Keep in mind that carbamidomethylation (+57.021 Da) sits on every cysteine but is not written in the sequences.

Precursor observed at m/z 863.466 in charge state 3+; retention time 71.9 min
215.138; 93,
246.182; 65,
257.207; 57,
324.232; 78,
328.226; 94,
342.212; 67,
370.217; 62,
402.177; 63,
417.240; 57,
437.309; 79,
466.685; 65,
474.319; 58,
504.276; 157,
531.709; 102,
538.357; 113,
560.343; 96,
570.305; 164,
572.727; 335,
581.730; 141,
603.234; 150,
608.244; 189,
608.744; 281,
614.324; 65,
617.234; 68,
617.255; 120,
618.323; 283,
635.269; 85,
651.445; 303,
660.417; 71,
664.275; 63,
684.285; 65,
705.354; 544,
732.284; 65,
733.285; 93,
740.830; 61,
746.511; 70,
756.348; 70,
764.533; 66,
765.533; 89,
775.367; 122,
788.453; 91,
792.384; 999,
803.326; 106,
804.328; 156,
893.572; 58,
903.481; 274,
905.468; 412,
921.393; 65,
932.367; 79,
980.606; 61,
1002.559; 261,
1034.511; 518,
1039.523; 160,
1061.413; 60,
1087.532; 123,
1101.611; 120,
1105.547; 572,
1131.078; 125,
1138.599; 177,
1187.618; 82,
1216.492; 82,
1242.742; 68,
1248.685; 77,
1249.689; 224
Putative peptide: TLLPLLLESSTESVAEISSNSLER 0.99
Modified residues: none
Formula: C111H190N28O42
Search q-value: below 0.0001
Protein: E3 ubiquitin-protein ligase UBR4 (UBR4, Q5T4S7)
Position in protein: 1313-1336
Taxon: Homo sapiens
Order not shown by the fragments: T1-L2, P4-L5, S10-V14, L22-R24
Fragment matches:
792.384 → y7
1105.547 → y10
705.354 → y6
1034.511 → y9
905.468 → y8
651.445 → b6
618.323 → y5
504.276 → y4
1131.078 → y21++
1087.532 → y10-H2O
775.367 → y7-NH3
538.357 → b5
328.226 → b3
215.138 → b2
1187.618 → y22++
437.309 → internal-LLPL
746.511 → b7-H2O
764.533 → b7
980.606 → b9
893.572 → b8
417.240 → y3

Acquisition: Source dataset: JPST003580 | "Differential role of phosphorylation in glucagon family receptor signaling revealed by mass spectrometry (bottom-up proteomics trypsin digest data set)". The biological material was derived from Homo sapiens. Conditions of this sample: strain: FreeStyle 293-F; material: cells; treatment: glucagon (1-29); dose: 1 µM; time: 10 min. Proteolytic enzyme: trypsin.